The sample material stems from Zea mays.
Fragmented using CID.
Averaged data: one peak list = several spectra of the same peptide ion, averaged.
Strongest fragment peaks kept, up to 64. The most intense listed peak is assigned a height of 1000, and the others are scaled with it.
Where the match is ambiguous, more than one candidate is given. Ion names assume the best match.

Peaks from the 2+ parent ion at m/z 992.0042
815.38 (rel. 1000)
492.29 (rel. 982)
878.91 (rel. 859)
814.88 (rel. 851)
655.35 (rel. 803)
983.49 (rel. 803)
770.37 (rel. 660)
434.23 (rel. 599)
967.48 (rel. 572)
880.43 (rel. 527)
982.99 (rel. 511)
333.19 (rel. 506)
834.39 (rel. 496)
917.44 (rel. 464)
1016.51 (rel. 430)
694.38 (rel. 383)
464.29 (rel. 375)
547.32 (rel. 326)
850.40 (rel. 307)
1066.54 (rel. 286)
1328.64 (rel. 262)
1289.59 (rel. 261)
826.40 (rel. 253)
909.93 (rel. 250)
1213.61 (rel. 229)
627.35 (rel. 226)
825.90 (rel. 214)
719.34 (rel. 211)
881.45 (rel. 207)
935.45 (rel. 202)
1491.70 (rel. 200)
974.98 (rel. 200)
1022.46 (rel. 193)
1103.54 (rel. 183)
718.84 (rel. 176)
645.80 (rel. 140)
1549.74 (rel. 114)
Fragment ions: 333.19 = y2, 434.23 = y3, 547.32 = y4, 694.38 = y5, 967.48 = y8, 1066.54 = y9, 1213.61 = y10, 1328.64 = y11, 1491.70 = y12, 814.88 = y13++, 850.40 = y14++, 878.91 = y15++, 935.45 = y16++, 492.29 = b5, 655.35 = b6, 770.37 = b7, 917.44 = b8, 1016.51 = b9, 1103.54 = b10, 1289.59 = b12, 718.84 = b13++, 1549.74 = b14, 825.90 = b15++, 909.93 = b16-H2O++, 464.29 = a5, 627.35 = a6, 982.99 = prec-H2O++, 983.49 = prec-NH3++, 719.34 = b13++ M+1, 815.38 = y13++ M+1, 826.40 = b15++ M+1
Plausible peptides:
1. LIGAHYDFVSGEFLTWK [almost certain]
Modified residues: none
Backbone bonds with an ion: 14 of 16
Order not shown by the fragments: G11-E12, W16-K17